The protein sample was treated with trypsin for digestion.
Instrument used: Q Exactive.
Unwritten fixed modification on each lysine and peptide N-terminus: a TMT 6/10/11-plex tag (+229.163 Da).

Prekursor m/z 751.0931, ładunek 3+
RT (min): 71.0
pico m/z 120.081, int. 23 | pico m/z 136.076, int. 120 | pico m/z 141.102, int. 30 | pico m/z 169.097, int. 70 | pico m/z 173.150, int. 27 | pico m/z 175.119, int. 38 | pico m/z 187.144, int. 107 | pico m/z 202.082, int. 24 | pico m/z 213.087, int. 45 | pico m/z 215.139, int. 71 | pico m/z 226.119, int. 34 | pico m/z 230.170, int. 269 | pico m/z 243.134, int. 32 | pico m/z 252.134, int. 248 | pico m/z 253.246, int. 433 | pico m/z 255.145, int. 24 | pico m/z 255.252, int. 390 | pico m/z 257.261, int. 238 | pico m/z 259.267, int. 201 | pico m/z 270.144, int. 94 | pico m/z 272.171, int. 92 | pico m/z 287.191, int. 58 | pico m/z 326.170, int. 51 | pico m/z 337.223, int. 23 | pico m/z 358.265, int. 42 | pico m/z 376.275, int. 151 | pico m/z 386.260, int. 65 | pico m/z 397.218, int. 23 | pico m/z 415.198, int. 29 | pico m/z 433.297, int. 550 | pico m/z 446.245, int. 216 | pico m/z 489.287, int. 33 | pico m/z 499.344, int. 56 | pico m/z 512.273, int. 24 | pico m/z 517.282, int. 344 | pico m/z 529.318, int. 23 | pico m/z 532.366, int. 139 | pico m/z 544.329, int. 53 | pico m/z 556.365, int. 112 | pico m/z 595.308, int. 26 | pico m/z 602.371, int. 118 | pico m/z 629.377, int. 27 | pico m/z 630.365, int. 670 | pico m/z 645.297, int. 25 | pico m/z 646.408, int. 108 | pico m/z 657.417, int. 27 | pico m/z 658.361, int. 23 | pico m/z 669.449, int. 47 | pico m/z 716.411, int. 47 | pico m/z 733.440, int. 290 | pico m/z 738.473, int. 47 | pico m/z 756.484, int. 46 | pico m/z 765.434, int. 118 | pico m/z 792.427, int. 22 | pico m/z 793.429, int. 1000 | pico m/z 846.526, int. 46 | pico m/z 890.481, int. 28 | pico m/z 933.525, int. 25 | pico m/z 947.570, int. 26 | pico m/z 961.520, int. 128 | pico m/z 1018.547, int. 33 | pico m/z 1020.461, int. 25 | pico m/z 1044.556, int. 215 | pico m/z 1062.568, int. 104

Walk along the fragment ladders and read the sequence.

Charge 3+ and m/z 751.0931 put the neutral mass of the precursor at 2250.257 Da.

y series read C-terminus first; origin at water plus a proton (19.018):
y1 376.275: +357.257 = K(+229.16)
y2 433.297: +57.022 = G
y3 532.366: +99.069 = V
y4 646.408: +114.042 = N
y5 733.440: +87.032 = S
y6 846.526: +113.086 = L/I
y7 947.570: +101.044 = T
Remaining mass between the last y ion and MH+: 1303.69 = a gap, not read here

Start at 1.007 (a proton) and follow the b series from the N-terminus:
b2 446.245: +445.238 = tentatively C + L/I, or D + T, or E + S, after taking off the terminal +229.16, order unknown
b3 517.282: +71.037 = A
b4 630.365: +113.083 = L/I
b5 793.429: +163.064 = Y
b6 890.481: +97.052 = P
b7 961.520: +71.039 = A
b8 1062.568: +101.048 = T

From b 1062.568, y 947.570 and the neutral mass: 242.13 = tentatively E + L/I, order unknown

Putting the steps together: [445.238]ALYPAT[242.13]TLSNVGK. This is not a full sequence. I and L are not distinguished.

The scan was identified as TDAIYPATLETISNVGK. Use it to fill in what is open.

Gap 445.238 -> (+229.16)-TD (445.238)
Gap 242.13 -> LE (242.127)
Whole peptide: calculated 2250.251 Da, measured 2250.257.

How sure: 99%
Ion assignments:
136.08: imm(Y)
141.10: int. PA-CO
169.10: int. PA
187.14: int. TL-CO
202.08: int. SN
215.14: int. TL
230.17: intact tag
243.13: int. LE
252.13: int. PAT-H2O
270.14: int. PAT
358.27: y1-H2O
376.28: y1
433.30: y2
446.25: b2
489.29: a3
512.27: int. PATLE
517.28: b3
532.37: y3
602.37: a4
629.38: y4-NH3
630.37: b4
646.41: y4
716.41: y5-NH3
733.44: y5
765.43: a5
793.43: b5
846.53: y6
890.48: b6
933.53: a7
947.57: y7
961.52: b7
1044.56: b8-H2O
1062.57: b8